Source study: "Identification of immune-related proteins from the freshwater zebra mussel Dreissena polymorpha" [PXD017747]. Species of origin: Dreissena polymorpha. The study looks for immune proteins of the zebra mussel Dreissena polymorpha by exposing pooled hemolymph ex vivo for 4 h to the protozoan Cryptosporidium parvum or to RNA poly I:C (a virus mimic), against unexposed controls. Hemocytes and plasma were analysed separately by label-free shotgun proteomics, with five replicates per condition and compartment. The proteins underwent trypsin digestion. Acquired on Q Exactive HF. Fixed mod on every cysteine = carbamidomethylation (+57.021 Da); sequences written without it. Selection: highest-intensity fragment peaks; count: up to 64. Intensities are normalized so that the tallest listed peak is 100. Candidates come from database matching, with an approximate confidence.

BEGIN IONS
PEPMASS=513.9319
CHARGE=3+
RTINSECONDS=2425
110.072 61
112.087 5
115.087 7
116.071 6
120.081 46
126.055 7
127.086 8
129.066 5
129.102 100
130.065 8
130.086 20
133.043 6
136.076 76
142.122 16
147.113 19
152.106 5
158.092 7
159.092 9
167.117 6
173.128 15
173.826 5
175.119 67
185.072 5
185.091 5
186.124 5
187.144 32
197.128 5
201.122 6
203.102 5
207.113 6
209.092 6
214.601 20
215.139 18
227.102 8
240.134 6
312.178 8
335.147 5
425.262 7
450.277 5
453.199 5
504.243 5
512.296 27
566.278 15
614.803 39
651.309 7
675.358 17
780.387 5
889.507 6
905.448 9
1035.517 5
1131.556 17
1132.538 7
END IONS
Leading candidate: LTPPPEETYSLHR
Est. probability: 99%
Chemical formula: C69H106N18O22 | Calculated monoisotopic mass: 1538.7729 Da | Matched intensity: 53% | Backbone bonds with an ion: 9 of 12 | Observed mass: 1538.774 Da
Marked peaks: y1 = 175.119, y2 = 312.178, y3 = 425.262, y4 = 512.296, y5 = 675.358, y7 = 905.448, y9++ = 566.278, y10++ = 614.803, b2 = 215.139, y1-NH3 = 158.092, b2-H2O = 197.128, a2 = 187.144, int. SL-CO = 173.128, int. SL = 201.122, int. PE-H2O = 209.092, int. PE = 227.102, int. PPEE = 453.199, Imm-H = 110.072, Imm-R-NH3 = 112.087, Imm-Y = 136.076